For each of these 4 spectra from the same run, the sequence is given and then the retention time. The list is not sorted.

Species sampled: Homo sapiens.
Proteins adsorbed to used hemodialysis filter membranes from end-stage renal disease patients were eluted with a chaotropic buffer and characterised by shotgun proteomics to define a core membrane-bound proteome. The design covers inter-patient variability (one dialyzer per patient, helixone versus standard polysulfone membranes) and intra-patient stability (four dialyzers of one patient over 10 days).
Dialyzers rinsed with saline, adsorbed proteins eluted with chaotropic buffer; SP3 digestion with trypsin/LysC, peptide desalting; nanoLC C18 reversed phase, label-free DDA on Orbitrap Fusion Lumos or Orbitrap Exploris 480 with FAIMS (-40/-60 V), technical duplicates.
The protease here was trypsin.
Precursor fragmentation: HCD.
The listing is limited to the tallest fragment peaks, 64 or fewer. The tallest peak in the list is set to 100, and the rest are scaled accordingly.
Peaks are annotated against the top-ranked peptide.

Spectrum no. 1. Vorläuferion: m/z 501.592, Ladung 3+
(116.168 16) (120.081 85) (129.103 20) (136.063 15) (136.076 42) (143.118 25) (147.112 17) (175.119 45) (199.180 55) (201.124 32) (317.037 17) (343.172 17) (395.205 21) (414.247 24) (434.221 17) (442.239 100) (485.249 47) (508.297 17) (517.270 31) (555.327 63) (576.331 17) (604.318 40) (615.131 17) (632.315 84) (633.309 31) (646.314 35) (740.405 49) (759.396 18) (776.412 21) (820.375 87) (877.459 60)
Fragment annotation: y1 175.119, y3 485.249, y4 632.315, y6 820.375, b3 343.172, b4 442.239, b5 555.327, b7 740.405, a4 414.247, imm. F 120.081, imm. Y 136.076
Top candidate: RDAVLQGMFYFR
Chance of being right: 0.99
Close rivals: none in contention
tR = 79.7 min

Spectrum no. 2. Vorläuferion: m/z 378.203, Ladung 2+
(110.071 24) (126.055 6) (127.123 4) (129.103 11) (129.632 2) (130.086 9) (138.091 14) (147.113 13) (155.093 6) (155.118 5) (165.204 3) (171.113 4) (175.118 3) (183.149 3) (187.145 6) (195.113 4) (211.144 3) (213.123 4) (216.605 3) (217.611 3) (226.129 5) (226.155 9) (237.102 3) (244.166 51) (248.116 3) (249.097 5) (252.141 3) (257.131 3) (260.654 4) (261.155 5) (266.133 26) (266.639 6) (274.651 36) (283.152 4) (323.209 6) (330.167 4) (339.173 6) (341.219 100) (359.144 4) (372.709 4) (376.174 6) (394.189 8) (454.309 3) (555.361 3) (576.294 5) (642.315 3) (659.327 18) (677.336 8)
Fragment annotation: y1 147.113, y2 244.166, y3 341.219, y6 642.315, b2 171.113, y1-H2O 129.103, y1-NH3 130.086, y2-H2O 226.155, y3-H2O 323.209
Top candidate: IGDEPPK
Chance of being right: 0.95
Close rivals: none in contention
tR = 21.4 min

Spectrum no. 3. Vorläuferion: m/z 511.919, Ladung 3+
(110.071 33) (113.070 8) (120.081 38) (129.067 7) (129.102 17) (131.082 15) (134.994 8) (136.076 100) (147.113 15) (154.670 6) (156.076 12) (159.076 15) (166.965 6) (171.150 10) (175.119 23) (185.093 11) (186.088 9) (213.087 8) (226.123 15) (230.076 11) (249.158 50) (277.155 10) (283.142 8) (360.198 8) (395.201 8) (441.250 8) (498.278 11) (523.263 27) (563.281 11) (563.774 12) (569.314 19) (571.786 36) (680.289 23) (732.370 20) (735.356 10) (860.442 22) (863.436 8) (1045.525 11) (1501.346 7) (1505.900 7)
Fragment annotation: y1 175.119, y4 498.278, y5 569.314, y6 732.370, y7 860.442, y9 1045.525, y9 2+ 523.263, y10 2+ 571.786, b2 277.155, y10-NH3 2+ 563.281, a2 249.158, internal AS-CO 131.082, internal AS 159.076, internal DP-CO 185.093, internal GQ 186.088, internal DP 213.087, internal PGQ 283.142, internal ASHV 395.201, imm. H 110.071, imm. Y 136.076
Top candidate: LYDPGQQYASHVR
Chance of being right: 0.99
Close rivals: none in contention
tR = 35.4 min

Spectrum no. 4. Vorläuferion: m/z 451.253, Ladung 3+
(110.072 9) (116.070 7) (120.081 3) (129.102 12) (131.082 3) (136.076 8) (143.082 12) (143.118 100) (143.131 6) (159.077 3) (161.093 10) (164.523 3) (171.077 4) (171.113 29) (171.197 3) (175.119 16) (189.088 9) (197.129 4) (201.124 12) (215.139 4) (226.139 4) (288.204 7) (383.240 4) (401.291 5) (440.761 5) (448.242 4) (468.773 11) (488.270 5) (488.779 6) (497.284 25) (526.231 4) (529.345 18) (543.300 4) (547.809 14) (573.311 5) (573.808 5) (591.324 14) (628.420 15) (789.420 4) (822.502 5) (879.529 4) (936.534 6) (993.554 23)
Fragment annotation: y1 175.119, y2 288.204, y3 401.291, y4 529.345, y5 628.420, y6 2+ 383.240, y7 822.502, y8 879.529, y9 936.534, y9 2+ 468.773, y10 993.554, y10 2+ 497.284, y11 2+ 547.809, y12 2+ 591.324, b2 171.113, y10-NH3 2+ 488.779, a2 143.118, internal TG-CO 131.082, internal TG 159.077, internal ST-CO 161.093, internal ST-H2O 171.077, internal ST 189.088, imm. H 110.072
Top candidate: AVSTGGGGHVQLLR
Chance of being right: 0.99
Close rivals: none in contention
tR = 31.9 min